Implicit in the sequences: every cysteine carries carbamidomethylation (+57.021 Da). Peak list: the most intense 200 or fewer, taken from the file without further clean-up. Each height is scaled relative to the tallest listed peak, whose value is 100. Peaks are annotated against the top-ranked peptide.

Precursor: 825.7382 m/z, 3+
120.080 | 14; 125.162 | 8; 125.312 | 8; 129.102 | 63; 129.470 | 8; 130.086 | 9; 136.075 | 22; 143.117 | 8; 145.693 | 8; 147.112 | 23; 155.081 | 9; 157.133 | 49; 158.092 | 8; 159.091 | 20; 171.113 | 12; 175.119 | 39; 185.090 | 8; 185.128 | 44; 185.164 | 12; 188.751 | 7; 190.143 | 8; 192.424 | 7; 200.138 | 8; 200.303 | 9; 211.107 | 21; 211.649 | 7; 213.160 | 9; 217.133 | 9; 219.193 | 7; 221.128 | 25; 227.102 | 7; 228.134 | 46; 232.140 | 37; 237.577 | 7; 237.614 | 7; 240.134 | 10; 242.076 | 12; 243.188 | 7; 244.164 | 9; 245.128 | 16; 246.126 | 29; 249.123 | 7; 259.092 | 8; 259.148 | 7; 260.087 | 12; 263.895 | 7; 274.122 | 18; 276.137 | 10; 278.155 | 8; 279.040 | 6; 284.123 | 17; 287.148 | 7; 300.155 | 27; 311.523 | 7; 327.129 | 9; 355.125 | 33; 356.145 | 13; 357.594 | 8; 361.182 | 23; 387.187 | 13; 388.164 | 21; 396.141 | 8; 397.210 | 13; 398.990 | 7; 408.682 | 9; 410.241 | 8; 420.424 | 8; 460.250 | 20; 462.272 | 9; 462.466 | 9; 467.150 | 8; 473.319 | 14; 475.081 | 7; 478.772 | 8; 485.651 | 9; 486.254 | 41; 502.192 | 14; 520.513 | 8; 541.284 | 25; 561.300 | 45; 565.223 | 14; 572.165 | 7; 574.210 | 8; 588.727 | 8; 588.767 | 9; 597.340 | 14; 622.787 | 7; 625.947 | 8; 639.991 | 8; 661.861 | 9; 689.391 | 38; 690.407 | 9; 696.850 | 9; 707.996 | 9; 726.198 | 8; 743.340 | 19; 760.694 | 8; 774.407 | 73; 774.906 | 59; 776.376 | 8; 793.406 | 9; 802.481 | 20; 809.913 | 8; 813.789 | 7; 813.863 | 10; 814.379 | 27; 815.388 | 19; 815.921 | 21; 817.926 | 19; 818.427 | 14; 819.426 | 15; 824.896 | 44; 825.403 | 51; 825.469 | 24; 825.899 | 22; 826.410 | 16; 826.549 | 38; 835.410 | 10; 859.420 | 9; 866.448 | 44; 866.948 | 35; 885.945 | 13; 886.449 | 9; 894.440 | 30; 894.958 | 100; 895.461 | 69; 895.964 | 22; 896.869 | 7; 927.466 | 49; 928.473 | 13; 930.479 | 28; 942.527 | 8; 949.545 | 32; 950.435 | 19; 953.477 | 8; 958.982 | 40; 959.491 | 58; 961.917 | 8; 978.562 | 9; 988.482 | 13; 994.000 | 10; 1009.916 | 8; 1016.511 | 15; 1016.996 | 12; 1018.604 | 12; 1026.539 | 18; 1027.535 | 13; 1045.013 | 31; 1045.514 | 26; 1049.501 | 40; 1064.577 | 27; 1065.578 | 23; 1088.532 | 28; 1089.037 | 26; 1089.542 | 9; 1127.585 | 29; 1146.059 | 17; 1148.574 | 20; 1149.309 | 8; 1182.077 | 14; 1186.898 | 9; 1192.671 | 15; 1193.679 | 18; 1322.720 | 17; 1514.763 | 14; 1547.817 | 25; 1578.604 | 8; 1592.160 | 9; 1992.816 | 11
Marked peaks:
| m/z | ion |
|---|---|
| 175.119 | y1 |
| 232.140 | y2 |
| 361.182 | y3 |
| 460.250 | y4 |
| 561.300 | y5 |
| 689.391 | y6 |
| 802.481 | y7 |
| 949.545 | y8 |
| 1064.577 | y9 |
| 1192.671 | y10 |
| 1547.817 | y13 |
| 774.407 | y13(2+) |
| 817.926 | y14(2+) |
| 866.448 | y15(2+) |
| 894.958 | y16(2+) |
| 930.479 | y17(2+) |
| 958.982 | y18(2+) |
| 1016.511 | y19(2+) |
| 1045.013 | y20(2+) |
| 1088.532 | y21(2+) |
| 1146.059 | y22(2+) |
| 185.128 | b2 |
| 300.155 | b3 |
| 387.187 | b4 |
| 158.092 | y1-NH3 |
| 885.945 | y16-H2O(2+) |
| 1049.501 | b21-NH3(2+) |
| 157.133 | a2 |
| 155.081 | internal GP |
| 185.090 | internal PS |
| 227.102 | internal PE |
| 242.076 | internal DSG-H2O |
| 259.092 | internal EE |
| 260.087 | internal DSG |
| 356.145 | internal PEE |
| 120.080 | immonium F |
| 774.906 | y13(2+) iso1 |
| 818.427 | y14(2+) iso1 |
| 866.948 | y15(2+) iso1 |
| 886.449 | y16-H2O(2+) iso1 |
| 895.461 | y16(2+) iso1 |
| 895.964 | y16(2+) iso2 |
| 959.491 | y18(2+) iso1 |
| 1045.514 | y20(2+) iso1 |
| 1065.578 | y9 iso1 |
| 1089.037 | y21(2+) iso1 |
| 1089.542 | y21(2+) iso2 |
| 1193.679 | y10 iso1 |
Ranking:
- LADSGDGAGPSPEEKDFLKTVEGR, probability 0.99
Elemental formula: C105H167N29O40 | Theoretical neutral mass: 2474.1925 Da | Bonds covered: 20 of 23 | Protein match: G-patch domain and KOW motifs-containing protein (GPKOW, Q92917) | Observed mass: 2474.193 Da

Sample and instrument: Derived from Homo sapiens. Sample details: clinical group: histologically normal; time: fetal; material: ovary; extract: basic reversed-phase peptide fractionation; method: basic reversed-phase fractionation, LTQ Orbitrap Elite; fraction: 13. The digestion used trypsin. Peptide fragmentation: HCD.